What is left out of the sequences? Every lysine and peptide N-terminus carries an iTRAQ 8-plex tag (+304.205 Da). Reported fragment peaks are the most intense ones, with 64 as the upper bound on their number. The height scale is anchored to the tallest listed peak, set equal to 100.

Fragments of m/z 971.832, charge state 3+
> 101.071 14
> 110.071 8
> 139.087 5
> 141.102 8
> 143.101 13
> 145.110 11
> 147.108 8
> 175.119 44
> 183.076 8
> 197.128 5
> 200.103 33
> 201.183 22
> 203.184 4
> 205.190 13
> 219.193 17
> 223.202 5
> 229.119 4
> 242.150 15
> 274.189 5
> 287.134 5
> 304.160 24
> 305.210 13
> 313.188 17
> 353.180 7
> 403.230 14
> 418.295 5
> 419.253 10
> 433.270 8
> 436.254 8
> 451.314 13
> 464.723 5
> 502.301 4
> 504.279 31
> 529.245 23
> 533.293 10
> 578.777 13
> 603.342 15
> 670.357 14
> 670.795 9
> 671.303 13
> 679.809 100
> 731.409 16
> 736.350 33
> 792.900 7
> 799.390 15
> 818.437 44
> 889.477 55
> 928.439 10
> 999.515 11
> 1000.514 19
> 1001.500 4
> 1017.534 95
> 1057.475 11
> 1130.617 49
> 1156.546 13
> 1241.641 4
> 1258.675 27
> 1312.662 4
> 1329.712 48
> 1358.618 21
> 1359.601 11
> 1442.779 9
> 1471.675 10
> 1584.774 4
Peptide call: NNHEEEVSDLIAQIQASQVTVER
Certainty: 99%
Modified residues: only the fixed ones
Elemental formula: C115[13C]7H201N36[15N]O45
Bonds covered: 21 of 22
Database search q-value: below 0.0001
From protein: Neurofilament medium chain a (A0A3Q1HS12)
Protein positions: 229-251
Species: Acanthochromis polyacanthus
Observed mass: 2912.474 Da
Order not shown by the fragments: S8-D9
Annotated peaks: 101.071: immonium Q | 110.071: immonium H | 175.119: y1 | 200.103: int. AQ | 229.119: int. EV | 242.150: int. QI | 287.134: y2-NH3 | 304.160: y2 | 305.210: cleaved tag | 313.188: int. IAQ | 403.230: y3 | 419.253: b1 | 464.723: b5²⁺ | 504.279: y4 | 529.245: b6²⁺ | 533.293: b2 | 578.777: b7²⁺ | 603.342: y5 | 670.357: b3 | 670.795: b9-H2O²⁺ | 671.303: b9-NH3²⁺ | 679.809: b9²⁺ | 731.409: y6 | 736.350: b10²⁺ | 792.900: b11²⁺ | 799.390: b4 | 818.437: y7 | 889.477: y8 | 928.439: b5 | 999.515: y9-H2O | 1000.514: y9-NH3 | 1017.534: y9 | 1057.475: b6 | 1130.617: y10 | 1156.546: b7 | 1241.641: y11-NH3 | 1258.675: y11 | 1312.662: y12-NH3 | 1329.712: y12 | 1358.618: b9 | 1442.779: y13 | 1471.675: b10 | 1584.774: b11

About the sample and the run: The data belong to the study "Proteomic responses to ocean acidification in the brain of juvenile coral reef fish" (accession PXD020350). The sample analysed here came from Acanthochromis polyacanthus. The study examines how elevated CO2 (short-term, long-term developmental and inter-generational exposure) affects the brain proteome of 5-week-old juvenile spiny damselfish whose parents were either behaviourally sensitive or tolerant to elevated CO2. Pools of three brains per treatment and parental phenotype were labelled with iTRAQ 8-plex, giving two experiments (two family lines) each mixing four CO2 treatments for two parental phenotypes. Proteolysis: trypsin. The instrument used was Q Exactive HF.